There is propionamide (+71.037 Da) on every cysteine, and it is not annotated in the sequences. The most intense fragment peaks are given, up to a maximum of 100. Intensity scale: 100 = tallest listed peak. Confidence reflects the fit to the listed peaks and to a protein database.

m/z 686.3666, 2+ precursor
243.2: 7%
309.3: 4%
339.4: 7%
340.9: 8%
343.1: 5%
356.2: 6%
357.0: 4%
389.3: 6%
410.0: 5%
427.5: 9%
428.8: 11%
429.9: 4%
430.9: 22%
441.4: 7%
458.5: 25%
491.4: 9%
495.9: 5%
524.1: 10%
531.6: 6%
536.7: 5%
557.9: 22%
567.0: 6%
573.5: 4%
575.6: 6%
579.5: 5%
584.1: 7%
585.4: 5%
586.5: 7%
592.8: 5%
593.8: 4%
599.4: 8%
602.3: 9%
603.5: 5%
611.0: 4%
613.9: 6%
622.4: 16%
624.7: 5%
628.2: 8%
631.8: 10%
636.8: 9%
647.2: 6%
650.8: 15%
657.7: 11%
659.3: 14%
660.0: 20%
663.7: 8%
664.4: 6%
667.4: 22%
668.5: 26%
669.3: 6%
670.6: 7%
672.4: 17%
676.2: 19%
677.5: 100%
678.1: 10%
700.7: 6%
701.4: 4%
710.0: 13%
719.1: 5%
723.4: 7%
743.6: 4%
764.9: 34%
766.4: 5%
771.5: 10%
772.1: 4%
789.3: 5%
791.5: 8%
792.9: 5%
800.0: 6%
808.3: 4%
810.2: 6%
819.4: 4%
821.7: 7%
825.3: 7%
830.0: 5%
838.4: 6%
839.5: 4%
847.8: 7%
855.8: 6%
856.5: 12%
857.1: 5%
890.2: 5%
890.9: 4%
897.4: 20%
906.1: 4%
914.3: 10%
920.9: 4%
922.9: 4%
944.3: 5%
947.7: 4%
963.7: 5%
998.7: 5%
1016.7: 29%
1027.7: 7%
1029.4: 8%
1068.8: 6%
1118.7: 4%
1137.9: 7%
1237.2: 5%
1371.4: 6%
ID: QNIMNVDVPTIK, high, 95%
Elemental formula: C59H102N16O19S
Calculated monoisotopic mass: 1370.7228 Da
Bonds covered: 5 of 11
Organism: Eubacterium maltosivorans
Identified fragments:
458.5  y4
672.4  y6
771.5  y7
1016.7  y9
622.4  y11++
356.2  b3
914.3  b8
897.4  b8-NH3
573.5  a5
677.5  precursor-H2O++

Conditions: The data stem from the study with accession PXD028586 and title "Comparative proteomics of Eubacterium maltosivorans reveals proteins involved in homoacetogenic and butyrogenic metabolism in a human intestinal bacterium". Origin (species): Eubacterium maltosivorans. Cells harvested at late exponential phase; in-stage-tip preparation with DTT reduction, acrylamide alkylation, on-tip trypsin digestion on C18 membranes; nanoLC-MS/MS on an LTQ-Orbitrap XL. Peptides were produced with trypsin as the protease. The fragments were produced by CID. The fragment scans are low resolution (about ±0.5 m/z).